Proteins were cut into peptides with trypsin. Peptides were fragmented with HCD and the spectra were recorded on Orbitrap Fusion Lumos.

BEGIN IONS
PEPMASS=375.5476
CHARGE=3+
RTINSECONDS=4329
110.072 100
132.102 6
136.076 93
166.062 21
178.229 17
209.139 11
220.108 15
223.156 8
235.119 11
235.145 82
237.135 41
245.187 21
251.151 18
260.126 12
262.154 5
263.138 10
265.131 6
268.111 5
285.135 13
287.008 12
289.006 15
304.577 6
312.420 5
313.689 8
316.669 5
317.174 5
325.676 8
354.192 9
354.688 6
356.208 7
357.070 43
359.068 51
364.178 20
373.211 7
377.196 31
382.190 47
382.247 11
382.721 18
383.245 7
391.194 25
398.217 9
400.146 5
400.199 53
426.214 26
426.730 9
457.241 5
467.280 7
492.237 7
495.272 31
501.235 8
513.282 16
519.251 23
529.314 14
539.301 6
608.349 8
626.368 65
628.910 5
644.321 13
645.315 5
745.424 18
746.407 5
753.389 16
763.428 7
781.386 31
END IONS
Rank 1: VYVHPFHLL
Confidence: high
Molecular formula: C57H81N13O11
Monoisotopic mass: 1123.6179 Da
Mass error: +2.8 ppm
Intensity explained: 49%
Bonds covered: 8 of 8
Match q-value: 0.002
Cleavage: one end was not made by the enzyme
Order taken from the database: none
Labelled peaks:
132.102 y1
245.187 y2
382.247 y3
529.314 y4
626.368 y5
313.689 y5++
763.428 y6
513.282 y8++
263.138 b2
235.145 a2
382.190 int. HPF
398.217 int. FHL
400.199 int. YVH
495.272 int. PFHL
519.251 int. HPFH
110.072 immonium H
136.076 immonium Y